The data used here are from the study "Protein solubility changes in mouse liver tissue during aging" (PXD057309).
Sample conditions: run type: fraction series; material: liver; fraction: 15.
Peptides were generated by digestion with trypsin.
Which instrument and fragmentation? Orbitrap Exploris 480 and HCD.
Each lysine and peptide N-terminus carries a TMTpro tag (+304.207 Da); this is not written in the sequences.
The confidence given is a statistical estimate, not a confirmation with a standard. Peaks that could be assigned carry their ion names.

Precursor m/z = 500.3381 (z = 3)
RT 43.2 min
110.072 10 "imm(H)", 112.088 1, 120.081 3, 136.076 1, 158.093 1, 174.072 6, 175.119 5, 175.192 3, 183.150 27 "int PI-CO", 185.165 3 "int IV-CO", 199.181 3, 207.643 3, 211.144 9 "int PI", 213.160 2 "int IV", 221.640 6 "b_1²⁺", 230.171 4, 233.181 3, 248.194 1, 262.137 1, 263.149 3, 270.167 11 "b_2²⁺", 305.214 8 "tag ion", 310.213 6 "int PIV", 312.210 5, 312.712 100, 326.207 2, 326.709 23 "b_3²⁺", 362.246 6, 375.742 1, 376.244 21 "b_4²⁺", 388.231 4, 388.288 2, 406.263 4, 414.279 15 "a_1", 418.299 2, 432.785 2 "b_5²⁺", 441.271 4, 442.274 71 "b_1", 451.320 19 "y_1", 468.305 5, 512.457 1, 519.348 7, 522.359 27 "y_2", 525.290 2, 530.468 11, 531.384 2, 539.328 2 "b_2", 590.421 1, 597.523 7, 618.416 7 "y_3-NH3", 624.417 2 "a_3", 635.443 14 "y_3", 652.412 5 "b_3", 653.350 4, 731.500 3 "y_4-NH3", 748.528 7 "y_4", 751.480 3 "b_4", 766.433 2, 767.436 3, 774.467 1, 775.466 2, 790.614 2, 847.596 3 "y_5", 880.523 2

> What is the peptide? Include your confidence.
HPIVLLAK
Estimated probability: 99%

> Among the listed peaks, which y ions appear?
y1, y2, y3, y4 and y5.

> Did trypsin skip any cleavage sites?
None were missed.

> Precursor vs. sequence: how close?
Error +2.2 ppm vs. calculated m/z 500.3370.